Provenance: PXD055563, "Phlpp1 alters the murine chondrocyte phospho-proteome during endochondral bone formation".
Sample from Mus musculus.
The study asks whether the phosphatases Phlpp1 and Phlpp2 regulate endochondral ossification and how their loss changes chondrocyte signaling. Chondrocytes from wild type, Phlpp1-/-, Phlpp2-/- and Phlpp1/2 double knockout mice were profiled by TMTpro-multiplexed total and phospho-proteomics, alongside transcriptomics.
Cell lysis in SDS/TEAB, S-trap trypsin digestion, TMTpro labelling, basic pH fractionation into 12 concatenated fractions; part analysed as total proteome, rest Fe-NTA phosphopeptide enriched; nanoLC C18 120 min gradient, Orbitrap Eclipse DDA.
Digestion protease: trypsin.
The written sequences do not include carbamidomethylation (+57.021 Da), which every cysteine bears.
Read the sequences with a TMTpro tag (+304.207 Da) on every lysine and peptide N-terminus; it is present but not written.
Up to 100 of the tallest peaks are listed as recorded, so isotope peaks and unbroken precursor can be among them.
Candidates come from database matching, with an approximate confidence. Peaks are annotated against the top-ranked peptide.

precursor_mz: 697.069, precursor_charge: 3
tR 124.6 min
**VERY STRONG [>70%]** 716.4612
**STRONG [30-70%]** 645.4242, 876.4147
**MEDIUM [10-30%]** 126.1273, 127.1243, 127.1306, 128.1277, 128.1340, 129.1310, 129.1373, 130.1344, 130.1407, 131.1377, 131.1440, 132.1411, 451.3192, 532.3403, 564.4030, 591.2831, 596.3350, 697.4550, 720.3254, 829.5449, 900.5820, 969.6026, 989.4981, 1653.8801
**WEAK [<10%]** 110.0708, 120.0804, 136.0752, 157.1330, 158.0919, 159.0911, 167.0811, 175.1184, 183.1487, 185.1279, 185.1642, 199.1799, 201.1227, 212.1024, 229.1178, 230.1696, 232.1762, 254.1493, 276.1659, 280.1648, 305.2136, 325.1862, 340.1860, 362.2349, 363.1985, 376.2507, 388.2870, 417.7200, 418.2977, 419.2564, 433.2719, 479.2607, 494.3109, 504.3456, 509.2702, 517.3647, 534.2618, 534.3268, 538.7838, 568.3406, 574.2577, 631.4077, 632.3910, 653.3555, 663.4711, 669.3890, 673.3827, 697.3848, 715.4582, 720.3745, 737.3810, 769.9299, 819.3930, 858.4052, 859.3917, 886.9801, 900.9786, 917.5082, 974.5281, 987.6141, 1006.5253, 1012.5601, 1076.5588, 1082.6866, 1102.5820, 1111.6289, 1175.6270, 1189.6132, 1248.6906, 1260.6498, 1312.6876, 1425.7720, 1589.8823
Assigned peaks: 175.1184 y1, 276.1659 y2, 363.1985 y3, 534.2618 y5, 591.2831 y6, 720.3254 y7, 819.3930 y8, 876.4147 y9, 989.4981 y10, 1102.5820 y11, 1189.6132 y12, 1260.6498 y13, 362.2349 b1, 419.2564 b2, 532.3403 b3, 645.4242 b4, 716.4612 b5, 829.5449 b6, 900.5820 b7, 987.6141 b8, 158.0919 y1-NH3, 574.2577 y6-NH3, 858.4052 y9-H2O, 859.3917 y9-NH3, 969.6026 b8-H2O, 1082.6866 b9-H2O, 504.3456 a3, 157.1330 int LA-CO, 185.1279 int LA, 201.1227 int SL, 229.1178 int VE, 305.2136 tag ion, 126.1273 reporter, 127.1243 reporter, 127.1306 reporter, 128.1277 reporter, 128.1340 reporter, 129.1310 reporter, 129.1373 reporter, 130.1344 reporter, 130.1407 reporter, 131.1377 reporter, 131.1440 reporter, 132.1411 reporter
Likeliest peptide: GGILAIASLIGVEGGNSTR 0.99
Modifications: only the fixed ones
Chemical formula: C84[13C]7H158N24[15N]2O29
Share of listed intensity explained: 71%
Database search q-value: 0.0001
Source protein: Serine/threonine-protein kinase mTOR (Mtor, Q9JLN9)
Organism: Mus musculus
Neutral mass: 2088.185 Da
Probable co-eluting peptide: GM(ox)LDPLEVHLLDFPNIVIK [z=4] - 451.3192 y1, 509.2702 b2, 564.4030 y2, 663.4711 y3, 737.3810 b4, 1076.5588 b7, 1175.6270 b8, 1312.6876 b9, 1425.7720 b10, 1653.8801 b12